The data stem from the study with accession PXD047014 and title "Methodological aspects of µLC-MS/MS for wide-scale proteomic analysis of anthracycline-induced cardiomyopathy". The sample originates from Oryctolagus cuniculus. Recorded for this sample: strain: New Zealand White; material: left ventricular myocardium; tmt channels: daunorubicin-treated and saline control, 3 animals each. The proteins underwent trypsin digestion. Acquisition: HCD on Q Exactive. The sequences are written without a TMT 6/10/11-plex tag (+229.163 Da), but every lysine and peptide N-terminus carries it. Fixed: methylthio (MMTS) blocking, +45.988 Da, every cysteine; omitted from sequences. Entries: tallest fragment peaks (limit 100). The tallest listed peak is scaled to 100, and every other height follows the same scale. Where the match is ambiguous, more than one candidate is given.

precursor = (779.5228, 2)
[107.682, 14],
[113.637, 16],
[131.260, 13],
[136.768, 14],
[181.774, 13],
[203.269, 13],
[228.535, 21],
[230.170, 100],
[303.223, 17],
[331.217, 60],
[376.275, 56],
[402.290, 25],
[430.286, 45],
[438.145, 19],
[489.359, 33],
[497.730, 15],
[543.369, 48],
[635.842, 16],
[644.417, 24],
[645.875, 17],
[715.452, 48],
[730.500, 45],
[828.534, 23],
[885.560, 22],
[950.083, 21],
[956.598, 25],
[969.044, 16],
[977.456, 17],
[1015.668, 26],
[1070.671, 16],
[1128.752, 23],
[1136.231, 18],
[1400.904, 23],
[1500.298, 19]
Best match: TVLTALGAILK
ID confidence: secure, 99%
Theoretical neutral mass: 1557.0271 Da; Precursor mass error: +2.5 ppm; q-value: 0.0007; Protein match: Myoglobin (MB, P02170); Precursor neutral mass: 1557.031 Da; Termini: one end was not made by the enzyme
Marked peaks: 230.17 is cleaved tag | 303.22 is a1 | 331.22 is b1 | 376.28 is y1 | 402.29 is a2 | 430.29 is b2 | 489.36 is y2 | 543.37 is b3 | 644.42 is b4 | 715.45 is b5 | 730.50 is y5 | 828.53 is b6 | 885.56 is b7 | 956.60 is b8 | 1015.67 is y8 | 1128.75 is y9